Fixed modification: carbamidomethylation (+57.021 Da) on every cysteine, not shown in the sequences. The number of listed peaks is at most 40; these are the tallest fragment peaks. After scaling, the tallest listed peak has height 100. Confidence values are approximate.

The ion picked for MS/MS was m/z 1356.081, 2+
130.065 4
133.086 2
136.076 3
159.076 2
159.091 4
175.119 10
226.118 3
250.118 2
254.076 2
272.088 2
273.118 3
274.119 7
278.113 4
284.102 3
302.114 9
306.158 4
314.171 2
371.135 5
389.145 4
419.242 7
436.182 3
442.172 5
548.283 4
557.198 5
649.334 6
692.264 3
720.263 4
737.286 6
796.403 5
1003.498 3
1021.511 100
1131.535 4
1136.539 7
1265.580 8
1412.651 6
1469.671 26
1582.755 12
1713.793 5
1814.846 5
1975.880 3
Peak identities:
- 1021.511: y8
- 1469.671: y12
- 1582.755: y13
- 175.119: y1
- 302.114: b2
- 1265.580: y10
- 1136.539: y9
- 419.242: y3
- 274.119: a2
- 649.334: y5
- 1412.651: y11
- 737.286: b6
- 1713.793: y14
- 371.135: b3-H2O
- 796.403: y6
- 1814.846: y15
- 442.172: b4-H2O
- 557.198: b5-NH3
- 548.283: y4
- 306.158: y2
- 278.113: internal NY
- 720.263: b6-NH3
- 159.091: immonium W
- 389.145: b3
- 436.182: internal SANY
- 1003.498: y8-H2O
- 136.076: immonium Y
- 273.118: internal SAN
- 226.118: internal PQ
- 284.102: b2-H2O
- 250.118: internal NY-CO
- 159.076: internal SA
Possible identities:
#1 DWSANYCTMLGFEDPQFTELMR | 99%
Mods: only the fixed ones
Chemical formula: C119H171N29O38S3
Monoisotopic mass: 2710.1502 Da
Share of listed intensity explained: 92%
Bond coverage: 17 of 21
Order taken from the database: D1-W2, A4-Y6, P15-Q16

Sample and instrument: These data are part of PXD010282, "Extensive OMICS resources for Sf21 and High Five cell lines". The study covers Spodoptera frugiperda and Trichoplusia ni. Sample conditions: strain: Sf21; material: cells; extract: tryptic peptides, high pH reversed-phase prefractionated; method: MaxQuant Andromeda peak list, HCD FTMS. Protease: trypsin. The software merged each recognised isotope cluster into one peak at charge 1.